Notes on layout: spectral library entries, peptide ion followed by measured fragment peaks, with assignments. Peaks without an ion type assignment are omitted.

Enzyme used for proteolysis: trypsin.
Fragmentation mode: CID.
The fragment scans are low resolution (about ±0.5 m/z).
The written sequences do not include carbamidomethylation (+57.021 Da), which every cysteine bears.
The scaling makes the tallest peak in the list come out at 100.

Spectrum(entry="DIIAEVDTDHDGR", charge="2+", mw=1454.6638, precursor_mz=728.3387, mz_values=np.array([542.2, 557.9, 599.2, 613.0, 614.3, 700.4, 815.3, 816.4, 914.4, 1043.4, 1114.5, 1224.5]), intensity_values=np.array([25, 34, 27, 25, 100, 61, 80, 32, 56, 39, 45, 31]), ion=["b5", "y10++", "y5", "b11++", "y11++", "y6", "y7", "y7 isotope", "y8", "y9", "y10", "b11"])
P(correct): 99%

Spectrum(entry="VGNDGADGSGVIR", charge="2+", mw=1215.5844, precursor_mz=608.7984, mz_values=np.array([386.2, 426.1, 443.2, 559.4, 588.2, 599.5, 703.4, 831.4]), intensity_values=np.array([9, 13, 25, 25, 17, 100, 18, 28]), ion=["b4", "b5-NH3", "b5", "y12++", "y6", "p-H2O++", "y7", "y9"])
P(correct): 99%